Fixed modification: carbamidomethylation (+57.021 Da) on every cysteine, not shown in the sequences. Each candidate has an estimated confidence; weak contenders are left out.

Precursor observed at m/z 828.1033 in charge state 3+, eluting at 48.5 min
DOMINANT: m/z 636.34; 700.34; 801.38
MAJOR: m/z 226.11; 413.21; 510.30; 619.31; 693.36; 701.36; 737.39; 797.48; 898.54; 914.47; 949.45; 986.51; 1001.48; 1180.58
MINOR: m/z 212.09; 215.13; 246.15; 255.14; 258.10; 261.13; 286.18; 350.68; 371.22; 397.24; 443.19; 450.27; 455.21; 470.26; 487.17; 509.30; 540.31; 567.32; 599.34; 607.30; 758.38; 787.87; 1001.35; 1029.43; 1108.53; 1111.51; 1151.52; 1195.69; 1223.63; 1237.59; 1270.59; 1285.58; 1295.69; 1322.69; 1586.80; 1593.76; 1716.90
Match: ANKTIAVVTPTVDGNSITPPM(+15.99)SPR
Posterior probability: 0.90
Other contenders: none in contention
Molecular formula: C106H180N30O36S
Precursor error: -0.7 ppm
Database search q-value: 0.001
Observed mass: 2481.288 Da
Peaks accounted for:
255.14	y2-NH3
286.18	a3
397.24	VVTP internal
443.19	TPPM(+15.99) internal
510.30	b5-H2O
540.31	b11-NH3++
599.34	b6
636.34	y6-CH4SO
700.34	y6
737.39	y7-CH4SO
797.48	b8
801.38	y7
898.54	b9
914.47	y8
1195.69	b12
1270.59	y12-NH3

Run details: The sample originates from Cyprinus carpio. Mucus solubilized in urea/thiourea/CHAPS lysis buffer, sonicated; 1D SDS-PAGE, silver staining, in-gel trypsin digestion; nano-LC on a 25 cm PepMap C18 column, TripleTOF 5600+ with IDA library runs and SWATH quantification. Sample details: material: skin mucus; treatment: non-exposed control; group: non-exposed control. Enzyme: trypsin. The instrument was TripleTOF 5600.